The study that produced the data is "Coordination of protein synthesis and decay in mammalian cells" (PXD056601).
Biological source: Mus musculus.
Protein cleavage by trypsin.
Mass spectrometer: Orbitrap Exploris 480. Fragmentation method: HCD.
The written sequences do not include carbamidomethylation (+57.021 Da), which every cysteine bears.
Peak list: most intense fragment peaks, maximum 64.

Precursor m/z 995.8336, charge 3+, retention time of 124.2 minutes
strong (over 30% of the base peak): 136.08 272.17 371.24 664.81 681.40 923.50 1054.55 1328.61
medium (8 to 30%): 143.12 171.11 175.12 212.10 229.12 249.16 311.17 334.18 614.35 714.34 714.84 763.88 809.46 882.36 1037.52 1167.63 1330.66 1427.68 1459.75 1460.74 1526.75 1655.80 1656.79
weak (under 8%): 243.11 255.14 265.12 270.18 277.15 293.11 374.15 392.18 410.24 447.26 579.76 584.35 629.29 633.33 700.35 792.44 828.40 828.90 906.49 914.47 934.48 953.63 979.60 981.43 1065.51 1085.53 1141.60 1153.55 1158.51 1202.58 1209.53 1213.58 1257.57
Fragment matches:
  136.08 imm. Y
  143.12 a_2+
  171.11 b_2+
  175.12 y_1+
  212.10 internal-PN
  229.12 internal-VE
  243.11 internal-NQ
  249.16 internal-YL-CO
  255.14 y_2-NH3+
  265.12 internal-EY-CO
  272.17 y_2+
  277.15 internal-YL
  293.11 internal-EY
  311.17 internal-PNV
  334.18 b_3+
  371.24 y_3+
  374.15 internal-MNQ
  392.18 internal-VEY
  410.24 internal-PNVV
  447.26 b_4+
  584.35 y_5+
  633.33 b_6+
  664.81 b_12++
  681.40 y_6+
  714.34 b_13++
  714.84 b_13++ M+1
  763.88 b_14++
  792.44 y_7-NH3+
  809.46 y_7+
  828.40 b_15++
  828.90 b_15++ M+1
  906.49 y_8-NH3+
  923.50 y_8+
  1037.52 y_9-NH3+
  1054.55 y_9+
  1085.53 b_10+
  1167.63 y_10+
  1213.58 b_11+
  1328.61 b_12+
  1427.68 b_13+
  1459.75 y_12+
  1460.74 y_12+ M+1
  1526.75 b_14+
  1655.80 b_15+
Proposed sequence: AVYLGELSHDQDVVEYIMNQPNVVPR (99%)
Modifications: none | Calculated mass: 2984.4702 Da | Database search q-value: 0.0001 | Protein: UDP-glucose:glycoprotein glucosyltransferase 1 (Uggt1, Q6P5E4) | Protein's organism: Mus musculus | Order not fixed by the main ion series: A1-V2, G5-E6, L7-D10, N22-V23